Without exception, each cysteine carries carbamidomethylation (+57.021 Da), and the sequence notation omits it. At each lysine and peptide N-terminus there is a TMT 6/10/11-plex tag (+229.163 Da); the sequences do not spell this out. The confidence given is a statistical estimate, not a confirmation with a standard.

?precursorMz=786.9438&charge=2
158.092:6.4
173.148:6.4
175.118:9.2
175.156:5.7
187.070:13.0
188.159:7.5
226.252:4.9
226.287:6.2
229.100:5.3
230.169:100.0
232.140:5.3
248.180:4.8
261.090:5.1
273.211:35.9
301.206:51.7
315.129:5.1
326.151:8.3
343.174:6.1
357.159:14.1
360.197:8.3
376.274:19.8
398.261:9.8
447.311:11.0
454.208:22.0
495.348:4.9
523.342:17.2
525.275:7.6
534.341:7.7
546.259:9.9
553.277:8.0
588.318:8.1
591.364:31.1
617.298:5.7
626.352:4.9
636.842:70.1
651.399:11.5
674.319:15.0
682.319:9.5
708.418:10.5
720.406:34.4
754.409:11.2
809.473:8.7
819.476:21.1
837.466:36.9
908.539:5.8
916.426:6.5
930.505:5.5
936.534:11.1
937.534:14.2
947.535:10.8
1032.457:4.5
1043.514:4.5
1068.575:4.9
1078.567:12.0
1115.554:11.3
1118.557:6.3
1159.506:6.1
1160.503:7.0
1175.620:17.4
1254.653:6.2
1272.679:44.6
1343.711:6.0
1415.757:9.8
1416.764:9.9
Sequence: APPMQVEGSAK, probability 99%
Modifications: only the fixed ones; Molecular formula: C63[13C]8H119N15[15N]2O20S; Calculated monoisotopic mass: 1571.8747 Da; Precursor mass error: -1.1 ppm; Intensity explained: 64%; Cleavages seen: 10 of 10; From protein: Histone-lysine N-methyltransferase 2A (KMT2A, Q03164); Location: 2500-2510; Protein's organism: Homo sapiens
Fragment matches: 376.274: y1 | 447.311: y2 | 534.341: y3 | 591.364: y4 | 720.406: y5 | 819.476: y6 | 947.535: y7 | 1078.567: y8 | 1175.620: y9 | 588.318: y9(2+) | 1272.679: y10 | 636.842: y10(2+) | 301.206: b1 | 398.261: b2 | 626.352: b4 | 754.409: b5 | 930.505: y7-17 | 273.211: a1 | 187.070: int. EG | 229.100: int. PM | 326.151: int. PPM | 357.159: int. PMQ | 454.208: int. PPMQ | 553.277: int. PPMQV | 682.319: int. PPMQVE | 230.169: tag ion

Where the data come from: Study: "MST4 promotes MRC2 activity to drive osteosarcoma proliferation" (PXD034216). In terms of species, the sample is from Homo sapiens. Sample conditions: strain: SaOS-2; material: osteosarcoma cells; tmt mix: MST4 overexpression and empty vector control, three replicates each. Proteins were cut into peptides with trypsin. Data were collected with HCD fragmentation on Orbitrap Fusion.